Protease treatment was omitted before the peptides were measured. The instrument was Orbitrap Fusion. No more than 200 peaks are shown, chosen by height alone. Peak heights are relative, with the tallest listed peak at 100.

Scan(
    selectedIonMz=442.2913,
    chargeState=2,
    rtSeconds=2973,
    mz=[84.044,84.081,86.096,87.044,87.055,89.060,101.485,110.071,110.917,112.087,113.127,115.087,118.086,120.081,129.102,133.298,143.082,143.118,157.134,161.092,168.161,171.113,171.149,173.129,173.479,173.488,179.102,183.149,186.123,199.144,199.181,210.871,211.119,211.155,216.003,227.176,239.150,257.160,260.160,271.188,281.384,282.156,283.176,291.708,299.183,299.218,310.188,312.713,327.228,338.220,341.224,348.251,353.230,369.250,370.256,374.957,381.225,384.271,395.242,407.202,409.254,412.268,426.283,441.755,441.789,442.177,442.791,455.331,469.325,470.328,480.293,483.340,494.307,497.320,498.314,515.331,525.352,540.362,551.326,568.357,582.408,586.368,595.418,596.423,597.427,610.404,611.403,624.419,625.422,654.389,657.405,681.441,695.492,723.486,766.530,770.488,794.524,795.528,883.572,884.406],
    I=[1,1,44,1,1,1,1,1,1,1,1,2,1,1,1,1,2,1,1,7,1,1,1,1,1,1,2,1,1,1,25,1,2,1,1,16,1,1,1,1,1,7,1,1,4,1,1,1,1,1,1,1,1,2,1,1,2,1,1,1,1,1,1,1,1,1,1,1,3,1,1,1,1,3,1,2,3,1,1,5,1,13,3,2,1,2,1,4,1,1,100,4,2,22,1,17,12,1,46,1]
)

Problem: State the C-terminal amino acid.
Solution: The residue is alanine (A).

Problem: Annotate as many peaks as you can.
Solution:
161.092: y2 +AA
260.160: y3 +V
515.331: y5 +RV
586.368: y6 +A
657.405: y7 +A
770.488: y8 +L
227.176: b2 +LL
369.250: b4 +AA
525.352: b5 +R
624.419: b6 +V
312.713: b6(2+)
723.486: b7 +V
794.524: b8 +A
143.082: y2-H2O
199.181: a2
596.423: a6
695.492: a7
766.530: a8
883.572: prec
143.118: int(VA-CO)
171.113: int(VA)
171.149: int(VV-CO)
199.144: int(VV)
299.183: int(AAR)
412.268: int(LAAR)
426.283: int(ARVV)
86.096: Imm-L/I
112.087: Imm-R-NH3
597.427: a6 13C
625.422: b6 13C
795.528: b8 13C

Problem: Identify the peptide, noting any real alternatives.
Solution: LLAARVVAA
Reliability: high, 99%

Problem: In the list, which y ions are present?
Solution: y2, y3, y5, y6, y7 and y8.

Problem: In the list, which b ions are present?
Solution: b2, b4, b5, b6, b7 and b8.